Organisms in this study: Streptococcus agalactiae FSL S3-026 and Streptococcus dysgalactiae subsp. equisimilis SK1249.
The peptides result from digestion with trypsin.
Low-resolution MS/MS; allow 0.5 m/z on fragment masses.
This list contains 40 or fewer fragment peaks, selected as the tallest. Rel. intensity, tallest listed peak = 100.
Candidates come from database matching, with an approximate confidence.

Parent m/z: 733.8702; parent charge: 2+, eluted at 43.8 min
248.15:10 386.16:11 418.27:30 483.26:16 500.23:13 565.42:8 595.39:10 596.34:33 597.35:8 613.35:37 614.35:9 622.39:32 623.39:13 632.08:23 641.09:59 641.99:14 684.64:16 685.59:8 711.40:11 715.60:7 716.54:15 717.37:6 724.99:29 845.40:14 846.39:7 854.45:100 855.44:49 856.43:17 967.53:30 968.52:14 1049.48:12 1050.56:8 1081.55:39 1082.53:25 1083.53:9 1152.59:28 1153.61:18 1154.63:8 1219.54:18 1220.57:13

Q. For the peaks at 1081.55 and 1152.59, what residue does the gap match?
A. Spacing 71.04 -> alanine (A), residue mass 71.04.

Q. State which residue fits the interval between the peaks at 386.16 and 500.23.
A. The gap is 114.07, which matches asparagine (N), residue mass 114.04.

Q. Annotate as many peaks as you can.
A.
248.15	y2 +TK
418.27	y4 +GI
565.42	y5 +F
622.39	y6 +G
967.53	y9 +VDM
1081.55	y10 +N
1152.59	y11 +A
641.09	y12 2+ +Q
684.64	y13 2+ +S
386.16	b4
500.23	b5 +N
845.40	b8 +VDM
1049.48	b10 +GF
1219.54	b12 +GI
632.08	y12-H2O 2+
483.26	b5-NH3
724.99	precursor-H2O 2+
623.39	y6 13C
846.39	b8 13C
968.52	y9 13C
1050.56	b10 13C
1082.53	y10 13C
1153.61	y11 13C
1220.57	b12 13C

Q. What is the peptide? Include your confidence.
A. VSQANVDMGFGITK
Conf.: 99%
Next best: n/a

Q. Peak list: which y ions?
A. y2, y4, y5, y6, y9, y10, y11, y12 and y13.

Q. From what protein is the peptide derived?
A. cAMP factor (WA04_04370, A0A837L0G8, Streptococcus agalactiae), residues 126 to 139; it is shared, with other genes numbering 1.